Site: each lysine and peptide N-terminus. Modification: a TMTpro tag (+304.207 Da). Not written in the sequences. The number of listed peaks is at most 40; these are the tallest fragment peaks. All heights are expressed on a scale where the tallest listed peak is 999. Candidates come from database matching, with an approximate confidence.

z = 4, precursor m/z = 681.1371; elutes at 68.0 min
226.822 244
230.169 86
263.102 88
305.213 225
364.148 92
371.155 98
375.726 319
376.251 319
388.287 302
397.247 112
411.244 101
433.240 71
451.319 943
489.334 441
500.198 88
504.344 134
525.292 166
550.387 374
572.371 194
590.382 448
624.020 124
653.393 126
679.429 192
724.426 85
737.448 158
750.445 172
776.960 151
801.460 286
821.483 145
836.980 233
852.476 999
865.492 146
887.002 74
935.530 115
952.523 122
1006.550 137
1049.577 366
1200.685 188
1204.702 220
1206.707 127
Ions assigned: 263.102 [internal-FD], 305.213 [whole tag], 364.148 [internal-TFD], 371.155 [internal-PSGE], 376.251 [b1], 451.319 [y1], 489.334 [b2], 500.198 [internal-PSGEE], 504.344 [internal-KA], 525.292 [y7++], 550.387 [y2], 572.371 [b3-H2O], 590.382 [b3], 624.020 [y12+++], 653.393 [internal-GYK], 679.429 [y3], 724.426 [internal-GYKA], 737.448 [b4], 750.445 [internal-PGYK], 776.960 [y9++], 801.460 [b9++], 821.483 [internal-PGYKA], 836.980 [b10++], 852.476 [b5], 865.492 [y5], 887.002 [y11++], 935.530 [y12++], 952.523 [y6], 1006.550 [b7], 1049.577 [y7]
Top candidate: AITFDPGYKAPSGEEVK (high, 99%)
Theoretical neutral mass: 2720.5207 Da
Precursor mass error: -0.5 ppm
Intensity explained: 80%
Taxon: Bdellovibrio bacteriovorus
Measured neutral mass: 2720.519 Da

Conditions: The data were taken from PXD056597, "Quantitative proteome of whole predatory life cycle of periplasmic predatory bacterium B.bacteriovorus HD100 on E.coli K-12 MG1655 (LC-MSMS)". The origin of the sample is Bdellovibrio bacteriovorus HD100. Conditions of this sample: strain: HD100 and K-12 MG1655; material: cell pellet; genotype: wild type; medium: Ca/HEPES buffer. Digest: trypsin. For these measurements the instrument was Orbitrap Fusion Lumos.